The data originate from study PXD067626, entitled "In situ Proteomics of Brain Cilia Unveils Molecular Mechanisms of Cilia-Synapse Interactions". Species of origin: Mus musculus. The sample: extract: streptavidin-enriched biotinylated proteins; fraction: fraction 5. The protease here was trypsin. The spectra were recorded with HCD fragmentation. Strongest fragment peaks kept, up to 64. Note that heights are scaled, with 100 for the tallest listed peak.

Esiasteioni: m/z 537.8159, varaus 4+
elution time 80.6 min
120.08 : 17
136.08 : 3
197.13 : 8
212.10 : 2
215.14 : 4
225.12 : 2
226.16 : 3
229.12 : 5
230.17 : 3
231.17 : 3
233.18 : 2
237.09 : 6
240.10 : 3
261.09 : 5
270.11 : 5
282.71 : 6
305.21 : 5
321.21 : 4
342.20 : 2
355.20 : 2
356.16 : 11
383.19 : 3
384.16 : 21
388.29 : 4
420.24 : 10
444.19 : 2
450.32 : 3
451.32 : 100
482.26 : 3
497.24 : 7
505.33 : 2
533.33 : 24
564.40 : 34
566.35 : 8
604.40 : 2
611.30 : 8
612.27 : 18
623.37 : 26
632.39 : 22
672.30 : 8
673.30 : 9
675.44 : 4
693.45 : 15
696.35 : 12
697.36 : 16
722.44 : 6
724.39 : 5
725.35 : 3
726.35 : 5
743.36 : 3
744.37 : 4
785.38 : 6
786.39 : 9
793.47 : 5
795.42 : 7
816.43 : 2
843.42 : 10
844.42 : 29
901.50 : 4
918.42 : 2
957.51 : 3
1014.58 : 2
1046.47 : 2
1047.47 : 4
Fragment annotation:
451.32 → y1
226.16 → y1 2+
566.35 → y2
623.37 → y3
722.44 → y4
793.47 → y5
420.24 → b1
533.33 → b2
632.39 → b3
901.50 → b6
1014.58 → b7
505.33 → a2
604.40 → a3
270.11 → internal PGD
342.20 → internal IVE
383.19 → internal PGDI
482.26 → internal PGDIV
611.30 → internal PGDIVE
305.21 → whole tag
Interpretation: [TMTpro]-DIVPGDIVEIAVGDK[TMTpro]
How sure: 0.99
Modified residues: a TMTpro tag on the N-terminus and a TMTpro tag on K15
Calculated monoisotopic mass: 2147.2335 Da
Precursor mass error: +0.5 ppm
Cleavages seen: 10 of 14
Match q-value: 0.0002
Taxon: Mus musculus
Precursor neutral mass: 2147.234 Da